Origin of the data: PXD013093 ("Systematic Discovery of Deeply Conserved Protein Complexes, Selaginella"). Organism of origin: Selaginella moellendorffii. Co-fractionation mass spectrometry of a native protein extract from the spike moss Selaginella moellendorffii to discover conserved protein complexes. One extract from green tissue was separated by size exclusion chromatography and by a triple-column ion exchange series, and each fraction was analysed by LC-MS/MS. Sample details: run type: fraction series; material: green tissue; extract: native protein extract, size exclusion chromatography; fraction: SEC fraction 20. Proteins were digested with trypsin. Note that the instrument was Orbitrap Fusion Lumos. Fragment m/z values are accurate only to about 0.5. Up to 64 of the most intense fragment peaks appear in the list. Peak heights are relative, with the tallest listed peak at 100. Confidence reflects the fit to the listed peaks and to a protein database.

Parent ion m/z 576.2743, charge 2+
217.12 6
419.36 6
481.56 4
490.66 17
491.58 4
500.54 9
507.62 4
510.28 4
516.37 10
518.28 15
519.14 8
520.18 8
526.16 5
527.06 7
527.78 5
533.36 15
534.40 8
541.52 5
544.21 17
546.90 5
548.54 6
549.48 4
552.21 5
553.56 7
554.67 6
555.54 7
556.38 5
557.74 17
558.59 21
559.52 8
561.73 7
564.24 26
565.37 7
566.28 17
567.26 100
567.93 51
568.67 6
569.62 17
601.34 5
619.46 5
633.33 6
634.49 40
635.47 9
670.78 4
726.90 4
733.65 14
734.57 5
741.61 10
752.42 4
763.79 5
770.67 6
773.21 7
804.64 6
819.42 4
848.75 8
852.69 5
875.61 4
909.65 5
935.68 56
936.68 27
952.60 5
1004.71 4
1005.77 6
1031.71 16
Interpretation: SESDVTGDTLK 99%
Molecular formula: C46H78N12O22
Mass error: -1.1 ppm
Intensity explained: 44%
Cleavages seen: 5 of 10
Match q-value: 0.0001
Observed mass: 1150.534 Da
Residues whose order the peaks leave open: S1-E2, S3-D4, G7-L10
Ion assignments: y5 533.36 | y6 634.49 | y7 733.65 | y9 935.68 | b2 217.12 | b4 419.36 | b5 518.28 | b6 619.46 | b10 1005.77 | y5-NH3 516.37 | b5-H2O 500.54 | b6-H2O 601.34 | p-H2O++ 567.26 | y6 isotope 635.47 | y7 isotope 734.57 | y9 isotope 936.68